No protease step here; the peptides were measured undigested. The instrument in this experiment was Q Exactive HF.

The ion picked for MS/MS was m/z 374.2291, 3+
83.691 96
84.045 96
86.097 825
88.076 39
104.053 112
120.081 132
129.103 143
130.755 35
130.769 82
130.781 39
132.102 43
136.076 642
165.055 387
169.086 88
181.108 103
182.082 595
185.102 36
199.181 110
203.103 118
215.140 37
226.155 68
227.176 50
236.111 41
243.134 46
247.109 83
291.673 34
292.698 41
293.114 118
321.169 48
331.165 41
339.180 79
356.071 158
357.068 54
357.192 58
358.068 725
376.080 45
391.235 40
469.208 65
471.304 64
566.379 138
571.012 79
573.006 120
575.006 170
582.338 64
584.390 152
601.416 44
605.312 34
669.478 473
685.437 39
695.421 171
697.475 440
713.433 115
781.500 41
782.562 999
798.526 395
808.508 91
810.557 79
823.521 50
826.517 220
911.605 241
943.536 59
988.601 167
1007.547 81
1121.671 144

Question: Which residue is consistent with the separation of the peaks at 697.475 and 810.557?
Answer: The gap equals 113.082 and corresponds to leucine or isoleucine (L/I), which has a residue mass of 113.084.

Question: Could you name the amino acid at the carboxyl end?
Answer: Tyrosine (Y)

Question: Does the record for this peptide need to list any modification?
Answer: No reportable modification.

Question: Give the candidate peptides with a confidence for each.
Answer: SRVKLILEY
Estimated confidence: secure, 99%

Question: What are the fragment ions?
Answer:
- 182.082: y1
- 471.304: b4
- 584.390: b5
- 292.698: b5^2
- 697.475: b6
- 810.557: b7
- 293.114: y2-H2O
- 566.379: b5-H2O
- 669.478: a6
- 782.562: a7
- 84.045: imm(E-H2O)
- 86.097: imm(L/I)
- 136.076: imm(Y)

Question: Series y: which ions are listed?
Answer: y1.

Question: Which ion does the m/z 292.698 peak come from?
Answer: The peak at m/z 292.698 is b5^2: the first 5 residues (SRVKL), charge 2+.

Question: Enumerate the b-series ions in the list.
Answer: b4, b5, b6 and b7.

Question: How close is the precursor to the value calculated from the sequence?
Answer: The m/z should be 374.2290 in theory, so the error is +0.2 ppm.